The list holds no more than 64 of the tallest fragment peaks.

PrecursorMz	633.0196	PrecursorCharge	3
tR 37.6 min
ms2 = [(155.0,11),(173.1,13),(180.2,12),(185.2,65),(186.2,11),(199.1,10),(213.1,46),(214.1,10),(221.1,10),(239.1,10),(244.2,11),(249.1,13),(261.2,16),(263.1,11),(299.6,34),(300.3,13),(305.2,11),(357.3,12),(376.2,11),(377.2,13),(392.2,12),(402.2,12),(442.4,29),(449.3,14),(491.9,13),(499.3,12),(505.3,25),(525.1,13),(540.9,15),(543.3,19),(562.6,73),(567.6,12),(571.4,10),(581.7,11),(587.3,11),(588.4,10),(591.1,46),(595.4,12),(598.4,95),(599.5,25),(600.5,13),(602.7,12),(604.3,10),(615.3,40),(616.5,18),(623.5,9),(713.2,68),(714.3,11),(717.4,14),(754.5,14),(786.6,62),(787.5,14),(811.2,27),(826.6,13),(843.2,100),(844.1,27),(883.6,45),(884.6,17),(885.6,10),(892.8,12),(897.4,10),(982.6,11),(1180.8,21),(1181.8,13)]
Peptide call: LVIM(ox)DEPTVGLDPVVRK [firm, 99%]
Formula: C84H145N21O26S
Theoretical neutral mass: 1896.0390 Da
Precursor error: -1.1 ppm
Share of listed intensity explained: 58%
Protein: ABC transporter related (Ccel_0966, B8I968)
Neutral mass: 1896.037 Da
Annotated peaks: {"185.2": "a2", "213.1": "b2", "357.3": "y6^2", "402.2": "y3", "442.4": "y8^2", "449.3": "b8-18^2", "491.9": "y9^2", "562.6": "y15^3", "591.1": "y11^2", "598.4": "y5", "599.5": "y5+i", "713.2": "y13^2", "717.4": "b6", "786.6": "y14^2", "826.6": "y7", "843.2": "y15^2", "883.6": "y8", "884.6": "y8+i", "892.8": "y16^2", "897.4": "b8-18", "982.6": "y9", "1180.8": "y11", "1181.8": "y11+i"}

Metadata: The sample: organism: Ruminiclostridium cellulolyticum + Desulfovibrio vulgaris + Methanospirillum hungatei + Methanosaeta concilii; strain: H10 + Hildenborough + JF-1 + GP6; material: cells (quad-culture cell pellet); medium: modified VM medium with 10 g/L cellulose. The digest was prepared with trypsin. MS instrument: LTQ Orbitrap Elite | fragmentation: HCD. Fragment tolerance: 0.5 m/z.